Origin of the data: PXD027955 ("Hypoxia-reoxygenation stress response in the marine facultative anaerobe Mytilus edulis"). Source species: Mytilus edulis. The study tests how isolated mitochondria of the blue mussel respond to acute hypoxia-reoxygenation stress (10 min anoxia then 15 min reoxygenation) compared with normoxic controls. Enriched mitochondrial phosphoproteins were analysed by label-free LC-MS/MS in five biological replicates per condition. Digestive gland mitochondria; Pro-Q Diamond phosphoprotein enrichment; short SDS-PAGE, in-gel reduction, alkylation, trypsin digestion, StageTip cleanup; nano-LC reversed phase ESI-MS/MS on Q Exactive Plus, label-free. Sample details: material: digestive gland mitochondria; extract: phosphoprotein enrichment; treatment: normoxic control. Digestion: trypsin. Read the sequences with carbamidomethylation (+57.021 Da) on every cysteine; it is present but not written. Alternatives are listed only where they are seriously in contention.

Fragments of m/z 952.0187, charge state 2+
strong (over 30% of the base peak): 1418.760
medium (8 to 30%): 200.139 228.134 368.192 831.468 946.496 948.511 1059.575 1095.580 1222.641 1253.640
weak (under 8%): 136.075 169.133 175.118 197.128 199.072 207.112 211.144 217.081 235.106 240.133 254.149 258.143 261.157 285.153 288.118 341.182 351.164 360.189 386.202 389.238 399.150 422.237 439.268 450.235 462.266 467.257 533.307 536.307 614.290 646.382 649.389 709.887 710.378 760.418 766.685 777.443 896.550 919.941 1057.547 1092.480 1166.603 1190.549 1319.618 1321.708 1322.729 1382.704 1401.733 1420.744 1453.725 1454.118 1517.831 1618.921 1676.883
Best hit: NLGTVPVYLDANLASTVR (very strong)
Mods: none; Chemical formula: C84H139N23O27; Theoretical neutral mass: 1902.0211 Da; Error: +0.9 ppm; Share of listed intensity explained: 68%; Cleavages seen: 13 of 17; Protein: SURF1-like protein (MEDL_15462, A0A8S3QVN2); Residues: 211-228
Peak identities: immonium Y = 136.075, int. VP-CO = 169.133, y1+ = 175.118, int. VP = 197.128, a2+ = 200.139, b2+ = 228.134, int. GTV-H2O = 240.133, int. GTV = 258.143, b3+ = 285.153, int. PVY = 360.189, b4-H2O+ = 368.192, b4+ = 386.202, y4+ = 462.266, b5-H2O+ = 467.257, y5+ = 533.307, y6+ = 646.382, y13++ = 709.887, y8+ = 831.468, y9+ = 946.496, y10+ = 1059.575, y11+ = 1222.641, y12+ = 1321.708, y13-NH3+ = 1401.733, y13+ = 1418.760, y14+ = 1517.831
Probably mixed in: AYSEAESAFGNGALFLEK, charge 2, m/z 952.45; its peaks: b2+ = 235.106, y3+ = 389.238, y4+ = 536.307, y5+ = 649.389, y7+ = 777.443, y9+ = 948.511, y10+ = 1095.580, y14+ = 1453.725